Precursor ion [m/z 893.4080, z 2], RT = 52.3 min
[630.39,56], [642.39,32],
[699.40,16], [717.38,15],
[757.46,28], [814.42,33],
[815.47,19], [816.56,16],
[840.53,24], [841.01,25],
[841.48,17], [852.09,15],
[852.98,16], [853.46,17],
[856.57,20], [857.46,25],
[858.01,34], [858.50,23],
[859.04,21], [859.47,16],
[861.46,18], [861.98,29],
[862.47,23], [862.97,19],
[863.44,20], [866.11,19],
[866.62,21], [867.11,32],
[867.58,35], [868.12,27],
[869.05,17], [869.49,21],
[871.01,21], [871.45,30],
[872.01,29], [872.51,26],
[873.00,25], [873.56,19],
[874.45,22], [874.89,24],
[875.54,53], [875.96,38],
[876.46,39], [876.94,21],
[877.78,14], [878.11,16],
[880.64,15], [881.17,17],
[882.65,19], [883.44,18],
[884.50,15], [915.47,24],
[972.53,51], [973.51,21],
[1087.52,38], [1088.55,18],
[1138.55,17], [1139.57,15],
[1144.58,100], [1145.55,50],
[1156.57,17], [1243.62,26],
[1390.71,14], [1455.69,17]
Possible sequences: {"M(ox)FTFVGN(deam)GPTSPSDPSK": "99%"}
Modified residues: oxidation on M1 and deamidation on N7; Measured neutral mass: 1784.801 Da
Identified fragments:
630.39 → y6
717.38 → y7
915.47 → y9
972.53 → y10
1087.52 → y11
1144.58 → y12
1243.62 → y13
1390.71 → y14
642.39 → b5
699.40 → b6
814.42 → b7
871.45 → b8
1156.57 → b11
1455.69 → b14
853.46 → b8-18
1138.55 → b11-18
815.47 → b7 isotope
973.51 → y10 isotope
1088.55 → y11 isotope
1145.55 → y12 isotope

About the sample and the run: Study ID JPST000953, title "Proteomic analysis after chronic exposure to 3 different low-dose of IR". Whole-body medaka protein extracts separated by gel electrophoresis and in-gel digested. Sample details: organism: Oryzias latipes; material: whole body. The digest was prepared with trypsin. MS2 resolution: low (0.5 m/z tolerance).